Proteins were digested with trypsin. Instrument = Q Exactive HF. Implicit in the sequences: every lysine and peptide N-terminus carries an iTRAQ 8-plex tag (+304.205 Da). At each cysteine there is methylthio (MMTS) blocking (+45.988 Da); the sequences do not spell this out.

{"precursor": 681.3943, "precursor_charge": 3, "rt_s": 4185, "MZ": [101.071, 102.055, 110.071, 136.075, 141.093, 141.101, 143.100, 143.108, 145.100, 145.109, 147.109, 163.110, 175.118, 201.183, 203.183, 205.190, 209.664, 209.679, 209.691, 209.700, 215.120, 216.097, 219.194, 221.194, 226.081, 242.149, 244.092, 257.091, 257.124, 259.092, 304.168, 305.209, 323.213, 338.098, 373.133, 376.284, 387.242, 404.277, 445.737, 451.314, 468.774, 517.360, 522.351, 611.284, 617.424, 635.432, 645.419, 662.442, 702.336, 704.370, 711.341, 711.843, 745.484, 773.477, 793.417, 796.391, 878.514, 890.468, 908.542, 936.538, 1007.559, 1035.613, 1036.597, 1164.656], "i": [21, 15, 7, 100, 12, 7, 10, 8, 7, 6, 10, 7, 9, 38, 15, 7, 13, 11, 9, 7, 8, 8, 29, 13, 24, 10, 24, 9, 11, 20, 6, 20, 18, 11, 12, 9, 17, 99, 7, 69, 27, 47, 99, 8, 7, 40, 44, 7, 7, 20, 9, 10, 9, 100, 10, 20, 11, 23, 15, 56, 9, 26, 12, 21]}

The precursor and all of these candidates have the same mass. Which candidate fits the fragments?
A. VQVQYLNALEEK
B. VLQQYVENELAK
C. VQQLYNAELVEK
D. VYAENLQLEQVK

Choose B, VLQQYVENELAK. Matched ions (b and y): 4 for A, 12 for B, 4 for C and 2 for D.

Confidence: almost certain
Assigned peaks: 101.071 is imm(Q); 102.055 is imm(E); 136.075 is imm(Y); 216.097 is int EN-CO; 226.081 is int EN-H2O; 242.149 is int LQ; 244.092 is int EN; 257.124 is int QQ; 305.209 is intact tag; 373.133 is int ENE; 376.284 is a1; 404.277 is b1; 451.314 is y1; 517.360 is b2; 522.351 is y2; 617.424 is a3; 635.432 is y3; 645.419 is b3; 745.484 is a4; 773.477 is b4; 878.514 is y5; 908.542 is a5; 936.538 is b5; 1007.559 is y6; 1035.613 is b6; 1164.656 is b7